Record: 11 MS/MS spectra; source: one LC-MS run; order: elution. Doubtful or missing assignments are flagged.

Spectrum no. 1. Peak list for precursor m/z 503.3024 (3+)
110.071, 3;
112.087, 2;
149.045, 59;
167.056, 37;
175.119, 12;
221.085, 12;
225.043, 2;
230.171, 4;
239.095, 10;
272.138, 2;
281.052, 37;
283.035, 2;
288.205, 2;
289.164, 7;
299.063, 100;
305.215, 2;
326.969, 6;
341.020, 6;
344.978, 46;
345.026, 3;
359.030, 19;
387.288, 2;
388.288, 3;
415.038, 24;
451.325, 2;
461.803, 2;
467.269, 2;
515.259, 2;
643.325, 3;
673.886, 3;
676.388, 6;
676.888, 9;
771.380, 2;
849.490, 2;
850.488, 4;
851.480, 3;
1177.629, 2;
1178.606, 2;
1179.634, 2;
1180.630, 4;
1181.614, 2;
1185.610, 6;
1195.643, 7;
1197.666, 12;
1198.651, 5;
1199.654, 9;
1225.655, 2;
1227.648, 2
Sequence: [TMTpro]-K[TMTpro]QGAPENR
Assignment confidence: high
PTMs: a TMTpro tag on the N-terminus and a TMTpro tag on K1; Calculated monoisotopic mass: 1506.8764 Da; Mass error: +6.0 ppm; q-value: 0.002
Marked peaks:
ion	m/z
y1	175.119
y2	289.164
y4	515.259
y6	643.325
y7	771.380
b3(2+)	461.803
y2-NH3	272.138
imm. R-NH3	112.087
cleaved tag	305.215

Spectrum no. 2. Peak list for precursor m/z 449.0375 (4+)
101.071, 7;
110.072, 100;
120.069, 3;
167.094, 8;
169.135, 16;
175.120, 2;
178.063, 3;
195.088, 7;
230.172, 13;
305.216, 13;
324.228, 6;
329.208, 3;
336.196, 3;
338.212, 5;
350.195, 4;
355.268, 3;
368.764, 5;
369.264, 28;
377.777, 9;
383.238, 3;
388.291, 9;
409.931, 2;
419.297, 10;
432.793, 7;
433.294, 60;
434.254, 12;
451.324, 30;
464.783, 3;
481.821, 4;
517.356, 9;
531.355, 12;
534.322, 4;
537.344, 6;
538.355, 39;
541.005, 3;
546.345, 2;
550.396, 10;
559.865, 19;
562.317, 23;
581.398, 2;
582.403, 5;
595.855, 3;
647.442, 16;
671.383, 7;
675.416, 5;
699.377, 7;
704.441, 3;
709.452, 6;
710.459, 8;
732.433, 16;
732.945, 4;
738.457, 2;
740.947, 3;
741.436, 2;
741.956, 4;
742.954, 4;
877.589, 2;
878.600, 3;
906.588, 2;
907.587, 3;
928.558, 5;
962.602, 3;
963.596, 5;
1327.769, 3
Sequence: [TMTpro]-K[TMTpro]QPVGHSK[TMTpro]
Assignment confidence: very high
PTMs: a TMTpro tag on the N-terminus, a TMTpro tag on K1 and a TMTpro tag on K8; Calculated monoisotopic mass: 1792.1141 Da; Mass error: +3.8 ppm; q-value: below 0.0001
Marked peaks:
ion	m/z
y1	451.324
y2	538.355
y3	675.416
y3(2+)	338.212
y4	732.433
y6	928.558
y6(2+)	464.783
b1(2+)	369.264
b2(2+)	433.294
b3(2+)	481.821
b4(2+)	531.355
b5(2+)	559.865
y3-H2O(2+)	329.208
internal GH-CO	167.094
internal GH	195.088
imm. Q	101.071
imm. H	110.072
cleaved tag	305.216

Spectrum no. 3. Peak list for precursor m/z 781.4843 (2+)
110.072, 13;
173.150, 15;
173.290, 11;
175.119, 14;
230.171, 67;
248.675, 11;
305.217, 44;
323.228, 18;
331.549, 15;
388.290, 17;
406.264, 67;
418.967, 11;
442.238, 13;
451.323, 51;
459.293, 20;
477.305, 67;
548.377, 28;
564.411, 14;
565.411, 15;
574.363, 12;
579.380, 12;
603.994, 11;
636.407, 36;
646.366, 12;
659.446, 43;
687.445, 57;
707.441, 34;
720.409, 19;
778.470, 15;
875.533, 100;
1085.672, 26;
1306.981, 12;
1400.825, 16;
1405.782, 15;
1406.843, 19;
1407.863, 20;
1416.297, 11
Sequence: [TMTpro]-TAPLPAAGQK[TMTpro]
Assignment confidence: very high
PTMs: a TMTpro tag on the N-terminus and a TMTpro tag on K10; Calculated monoisotopic mass: 1560.9485 Da; Mass error: +3.6 ppm; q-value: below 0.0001
Marked peaks:
ion	m/z
y1	451.323
y2	579.380
y3	636.407
y4	707.441
y5	778.470
y6	875.533
y8	1085.672
b1	406.264
b2	477.305
b3	574.363
b4	687.445
b2-H2O	459.293
a4	659.446
cleaved tag	305.217

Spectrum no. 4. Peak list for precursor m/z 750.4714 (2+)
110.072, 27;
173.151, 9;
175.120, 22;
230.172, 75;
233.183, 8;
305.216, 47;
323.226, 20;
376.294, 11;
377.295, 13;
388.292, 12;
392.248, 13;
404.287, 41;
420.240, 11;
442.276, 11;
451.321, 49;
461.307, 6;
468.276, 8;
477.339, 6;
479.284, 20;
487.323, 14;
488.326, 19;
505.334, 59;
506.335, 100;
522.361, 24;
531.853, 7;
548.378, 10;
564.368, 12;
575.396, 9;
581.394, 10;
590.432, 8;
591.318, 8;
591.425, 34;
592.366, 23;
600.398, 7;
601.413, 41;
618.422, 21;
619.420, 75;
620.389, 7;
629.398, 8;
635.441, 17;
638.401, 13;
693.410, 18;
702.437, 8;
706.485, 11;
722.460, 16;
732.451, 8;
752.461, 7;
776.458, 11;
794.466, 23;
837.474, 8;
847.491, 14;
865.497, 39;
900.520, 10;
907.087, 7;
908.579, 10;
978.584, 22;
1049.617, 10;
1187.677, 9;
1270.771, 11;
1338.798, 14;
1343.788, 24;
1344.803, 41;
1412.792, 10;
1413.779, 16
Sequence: [TMTpro]-SSLTTALAK[TMTpro]
Assignment confidence: very high
PTMs: a TMTpro tag on the N-terminus and a TMTpro tag on K9; Calculated monoisotopic mass: 1498.9216 Da; Mass error: +4.4 ppm; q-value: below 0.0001
Marked peaks:
ion	m/z
y1	451.321
y2	522.361
y3	635.441
y4	706.485
y6	908.579
b1	392.248
b2	479.284
b3	592.366
b4	693.410
b5	794.466
b6	865.497
b7	978.584
b8	1049.617
y2-NH3	505.334
y3-NH3	618.422
b5-H2O	776.458
b6-H2O	847.491
a3	564.368
cleaved tag	305.216

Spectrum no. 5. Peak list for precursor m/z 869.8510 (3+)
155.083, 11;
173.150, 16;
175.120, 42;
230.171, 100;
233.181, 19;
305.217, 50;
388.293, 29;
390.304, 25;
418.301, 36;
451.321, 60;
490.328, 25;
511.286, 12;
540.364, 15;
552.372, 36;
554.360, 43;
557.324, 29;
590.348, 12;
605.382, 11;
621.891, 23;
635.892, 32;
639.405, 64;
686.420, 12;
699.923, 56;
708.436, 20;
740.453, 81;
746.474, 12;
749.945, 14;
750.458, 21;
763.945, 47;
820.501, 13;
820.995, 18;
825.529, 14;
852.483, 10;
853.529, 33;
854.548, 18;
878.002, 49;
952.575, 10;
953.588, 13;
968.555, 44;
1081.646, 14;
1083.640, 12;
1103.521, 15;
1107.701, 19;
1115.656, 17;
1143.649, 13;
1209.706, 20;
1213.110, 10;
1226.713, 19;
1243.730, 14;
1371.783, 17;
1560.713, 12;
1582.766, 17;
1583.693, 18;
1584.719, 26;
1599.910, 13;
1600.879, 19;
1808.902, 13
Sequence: [TMTpro]-LK[TMTpro]EQYQQLDITSTK[TMTpro]
Assignment confidence: very high
PTMs: a TMTpro tag on the N-terminus, a TMTpro tag on K2 and a TMTpro tag on K14; Calculated monoisotopic mass: 2606.5101 Da; Mass error: +8.1 ppm; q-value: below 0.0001
Marked peaks:
ion	m/z
y1	451.321
y2	552.372
y3	639.405
y4	740.453
y5	853.529
y6	968.555
y7	1081.646
y8	1209.706
b1	418.301
b3(2+)	490.328
b4	1107.701
b4(2+)	554.360
b5(2+)	635.892
b6(2+)	699.923
b7(2+)	763.945
b8(2+)	820.501
b9(2+)	878.002
a1	390.304
cleaved tag	305.217

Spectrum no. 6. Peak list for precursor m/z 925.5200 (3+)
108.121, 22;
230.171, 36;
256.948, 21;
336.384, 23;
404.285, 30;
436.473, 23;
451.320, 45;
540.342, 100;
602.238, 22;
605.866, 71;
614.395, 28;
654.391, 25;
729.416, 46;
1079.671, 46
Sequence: [TMTpro]-VK[TMTpro]QDMPPPGGYGPIDYK[TMTpro]
Assignment confidence: high
PTMs: a TMTpro tag on the N-terminus, a TMTpro tag on K2 and a TMTpro tag on K17; Calculated monoisotopic mass: 2773.5295 Da; Mass error: +3.1 ppm; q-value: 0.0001
Marked peaks:
ion	m/z
y1	451.320
y2	614.395
y3	729.416
b1	404.285
b4	1079.671
b4(2+)	540.342
b5(2+)	605.866
b6(2+)	654.391

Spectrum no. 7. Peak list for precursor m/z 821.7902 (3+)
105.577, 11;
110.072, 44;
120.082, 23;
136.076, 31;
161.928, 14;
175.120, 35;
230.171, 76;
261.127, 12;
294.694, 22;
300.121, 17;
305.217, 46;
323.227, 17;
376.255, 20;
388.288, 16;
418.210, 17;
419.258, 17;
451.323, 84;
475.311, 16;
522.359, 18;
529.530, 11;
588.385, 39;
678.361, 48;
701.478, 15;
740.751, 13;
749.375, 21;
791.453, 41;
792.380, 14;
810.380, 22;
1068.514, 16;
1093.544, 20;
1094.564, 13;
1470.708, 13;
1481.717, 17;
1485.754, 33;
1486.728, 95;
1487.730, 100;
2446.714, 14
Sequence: [TMTpro]-NMQLSNTPDSGISLLHK[TMTpro]
Assignment confidence: high
PTMs: a TMTpro tag on the N-terminus and a TMTpro tag on K17; Calculated monoisotopic mass: 2462.3448 Da; Mass error: +1.6 ppm; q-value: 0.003
Marked peaks:
ion	m/z
y1	451.323
y2	588.385
y2(2+)	294.694
y3	701.478
b1	419.258
b3	678.361
b4	791.453
b7	1093.544
internal PDS	300.121
imm. H	110.072
cleaved tag	305.217

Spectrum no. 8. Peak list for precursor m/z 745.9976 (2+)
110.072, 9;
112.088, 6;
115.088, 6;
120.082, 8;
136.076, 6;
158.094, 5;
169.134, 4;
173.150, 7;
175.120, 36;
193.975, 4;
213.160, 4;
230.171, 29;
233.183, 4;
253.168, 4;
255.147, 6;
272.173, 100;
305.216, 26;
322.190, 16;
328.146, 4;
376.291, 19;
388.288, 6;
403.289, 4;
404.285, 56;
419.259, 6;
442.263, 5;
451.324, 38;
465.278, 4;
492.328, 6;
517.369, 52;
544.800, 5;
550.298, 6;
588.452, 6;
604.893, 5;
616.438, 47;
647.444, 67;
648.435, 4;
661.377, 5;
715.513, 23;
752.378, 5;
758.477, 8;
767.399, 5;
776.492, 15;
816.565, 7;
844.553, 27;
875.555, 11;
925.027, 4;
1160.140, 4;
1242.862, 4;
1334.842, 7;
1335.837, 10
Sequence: [TMTpro]-VLVVEPVK[TMTpro]
Assignment confidence: very high
PTMs: a TMTpro tag on the N-terminus and a TMTpro tag on K8; Calculated monoisotopic mass: 1489.9729 Da; Mass error: +5.2 ppm; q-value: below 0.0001
Marked peaks:
ion	m/z
y1	451.324
y3	647.444
y4	776.492
y5	875.555
b1	404.285
b2	517.369
b3	616.438
b4	715.513
b5	844.553
y4-H2O	758.477
a1	376.291
a3	588.452
internal LV	213.160
cleaved tag	305.216

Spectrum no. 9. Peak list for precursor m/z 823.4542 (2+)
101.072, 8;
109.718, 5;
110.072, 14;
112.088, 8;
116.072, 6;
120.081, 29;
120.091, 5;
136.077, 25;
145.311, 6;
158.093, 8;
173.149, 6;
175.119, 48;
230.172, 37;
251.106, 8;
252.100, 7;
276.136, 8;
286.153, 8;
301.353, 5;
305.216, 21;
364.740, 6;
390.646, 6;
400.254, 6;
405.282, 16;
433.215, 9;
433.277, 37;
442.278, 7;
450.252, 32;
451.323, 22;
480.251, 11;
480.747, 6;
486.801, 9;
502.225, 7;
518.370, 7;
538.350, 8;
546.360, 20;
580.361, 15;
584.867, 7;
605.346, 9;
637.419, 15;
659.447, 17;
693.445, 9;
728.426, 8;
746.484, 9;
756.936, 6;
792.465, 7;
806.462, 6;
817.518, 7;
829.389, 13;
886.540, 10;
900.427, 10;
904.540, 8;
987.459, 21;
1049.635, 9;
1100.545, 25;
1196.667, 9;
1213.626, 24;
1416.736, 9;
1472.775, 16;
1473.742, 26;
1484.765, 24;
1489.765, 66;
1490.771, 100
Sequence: [TMTpro]-QLLSASYEFQR
Assignment confidence: very high
PTMs: a TMTpro tag on the N-terminus; Calculated monoisotopic mass: 1644.8796 Da; Mass error: +8.6 ppm; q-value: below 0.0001
Marked peaks:
ion	m/z
y1	175.119
y3	450.252
y6	829.389
y7	900.427
y8	987.459
y9	1100.545
y10	1213.626
b1	433.277
b2	546.360
b3	659.447
b4	746.484
b5	817.518
b6	904.540
b8	1196.667
y1-NH3	158.093
y2-NH3	286.153
b6-H2O	886.540
a1	405.282
a2	518.370
internal SY	251.106
internal FQ	276.136
imm. Q	101.072
imm. R-NH3	112.088
imm. F	120.081
imm. Y	136.077
cleaved tag	305.216

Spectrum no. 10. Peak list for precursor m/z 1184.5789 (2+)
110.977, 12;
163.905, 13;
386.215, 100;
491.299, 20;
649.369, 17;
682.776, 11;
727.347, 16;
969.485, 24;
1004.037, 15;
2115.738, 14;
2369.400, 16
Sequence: [TMTpro]-WASLADSYSDAGLPEDGPGR
Assignment confidence: low
Marked peaks:
ion	m/z
y4	386.215
y7	727.347
b1	491.299
b3	649.369

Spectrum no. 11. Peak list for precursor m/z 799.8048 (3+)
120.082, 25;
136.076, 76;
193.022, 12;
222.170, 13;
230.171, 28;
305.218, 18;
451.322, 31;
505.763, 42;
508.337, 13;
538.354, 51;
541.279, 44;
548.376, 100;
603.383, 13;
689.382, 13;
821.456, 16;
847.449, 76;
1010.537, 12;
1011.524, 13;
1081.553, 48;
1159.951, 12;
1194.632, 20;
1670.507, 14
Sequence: [TMTpro]-VQAEDYALVTAVATLPK[TMTpro]
Assignment confidence: high
PTMs: a TMTpro tag on the N-terminus and a TMTpro tag on K17; Calculated monoisotopic mass: 2396.3812 Da; Mass error: +4.7 ppm; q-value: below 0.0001
Marked peaks:
ion	m/z
y1	451.322
y2	548.376
b3	603.383
b5	847.449
b7	1081.553
b8	1194.632
imm. Y	136.076
cleaved tag	305.218

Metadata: Organism(s): Mus musculus. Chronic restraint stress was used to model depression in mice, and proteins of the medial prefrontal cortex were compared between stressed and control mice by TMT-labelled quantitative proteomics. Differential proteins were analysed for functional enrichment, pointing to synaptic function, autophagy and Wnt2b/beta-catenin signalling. Sample details: material: medial prefrontal cortex. The digesting enzyme was trypsin. Instrument of acquisition: Orbitrap Fusion Lumos.